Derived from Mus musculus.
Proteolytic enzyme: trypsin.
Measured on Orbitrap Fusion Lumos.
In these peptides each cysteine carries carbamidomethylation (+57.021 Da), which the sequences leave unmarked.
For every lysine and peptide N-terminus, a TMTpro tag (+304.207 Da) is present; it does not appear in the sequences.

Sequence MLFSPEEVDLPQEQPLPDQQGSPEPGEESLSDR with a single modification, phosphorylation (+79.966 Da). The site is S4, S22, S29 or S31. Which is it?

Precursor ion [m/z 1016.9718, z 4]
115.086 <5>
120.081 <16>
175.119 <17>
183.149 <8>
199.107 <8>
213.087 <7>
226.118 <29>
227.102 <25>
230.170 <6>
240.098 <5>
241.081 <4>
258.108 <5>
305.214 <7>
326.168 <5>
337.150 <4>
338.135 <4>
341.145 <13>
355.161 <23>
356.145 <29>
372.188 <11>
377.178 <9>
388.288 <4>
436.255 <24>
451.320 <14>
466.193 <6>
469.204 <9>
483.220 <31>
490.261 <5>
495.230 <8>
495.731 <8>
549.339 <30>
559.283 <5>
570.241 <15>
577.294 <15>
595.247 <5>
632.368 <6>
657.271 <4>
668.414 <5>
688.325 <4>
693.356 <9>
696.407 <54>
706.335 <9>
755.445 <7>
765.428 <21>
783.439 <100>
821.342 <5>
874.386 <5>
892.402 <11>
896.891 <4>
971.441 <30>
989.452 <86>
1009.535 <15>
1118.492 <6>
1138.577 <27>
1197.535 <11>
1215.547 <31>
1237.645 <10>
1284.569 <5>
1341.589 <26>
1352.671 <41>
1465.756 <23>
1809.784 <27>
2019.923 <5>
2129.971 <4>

It is S22, and not S29, that fits y5 at 577.294, y9 at 989.452 and y11 at 1215.547. S22, not S31, is consistent with y5 at 577.294, y9 at 989.452 and y11 at 1215.547. Judged by b4 at 783.439, b7 at 1138.577 and b9 at 1352.671, the fit is to S22 and not to S4. S22 bears the modification, and the peptide is MLFSPEEVDLPQEQPLPDQQGS(ph)PEPGEESLSDR.

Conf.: very strong
Peak assignments:
- 783.439: b4
- 989.452: y9
- 696.407: b3
- 1352.671: b9
- 483.220: int PQEQ
- 1215.547: y11
- 971.441: y9-H2O
- 549.339: b2
- 356.145: int PEE
- 226.118: int PQ
- 1138.577: b7
- 1809.784: y17-H3PO4
- 1341.589: y13-H3PO4
- 227.102: int PE
- 436.255: b1
- 1465.756: b10
- 355.161: int PQE
- 765.428: b4-H2O
- 175.119: y1
- 120.081: imm F
- 1009.535: b6
- 570.241: int PEEVD
- 577.294: y5
- 341.145: int PDQ
- 892.402: y8
- 1197.535: y11-H2O
- 1237.645: b8
- 469.204: int PDQQ
- 706.335: y6
- 693.356: int PQEQPL
- 377.178: y3
- 199.107: int PE-CO
- 495.731: y9++ M+1
- 495.230: y9++
- 213.087: int PD
- 755.445: a4
- 305.214: tag ion
- 1118.492: y10
- 240.098: int QE-H2O
- 874.386: y8-H2O
- 2019.923: y19-H3PO4
- 258.108: int QE
- 1284.569: y12-H3PO4
- 559.283: y5-H2O
- 490.261: y4
- 668.414: a3
- 688.325: y6-H2O
- 337.150: int PQE-H2O
- 338.135: int PEE-H2O